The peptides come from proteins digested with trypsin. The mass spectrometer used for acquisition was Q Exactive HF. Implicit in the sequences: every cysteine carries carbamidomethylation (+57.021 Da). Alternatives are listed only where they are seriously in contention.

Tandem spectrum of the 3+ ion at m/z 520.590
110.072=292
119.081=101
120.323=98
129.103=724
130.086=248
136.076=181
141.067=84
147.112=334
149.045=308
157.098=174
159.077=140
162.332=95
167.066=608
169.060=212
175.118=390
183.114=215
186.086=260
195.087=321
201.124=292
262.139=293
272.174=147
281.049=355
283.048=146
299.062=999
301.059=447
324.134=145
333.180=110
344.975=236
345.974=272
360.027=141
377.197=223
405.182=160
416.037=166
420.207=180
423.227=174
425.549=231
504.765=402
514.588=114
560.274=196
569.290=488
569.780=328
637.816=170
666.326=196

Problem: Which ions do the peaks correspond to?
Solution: {"y1 +R": 175.118, "y2 +P": 272.174, "y8++": 423.227, "y9++ +Y": 504.765, "y10++ +E": 569.290, "y11++ +H": 637.816, "y11+++": 425.549, "y12++ +G": 666.326, "y10-H2O++": 560.274, "b4-H2O": 405.182, "a2": 201.124, "precursor-H2O+++": 514.588, "internal GHE": 324.134, "Imm-H": 110.072, "Imm-Y": 136.076}

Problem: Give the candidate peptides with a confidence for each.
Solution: EVGHEYGTTTGRPR [99%]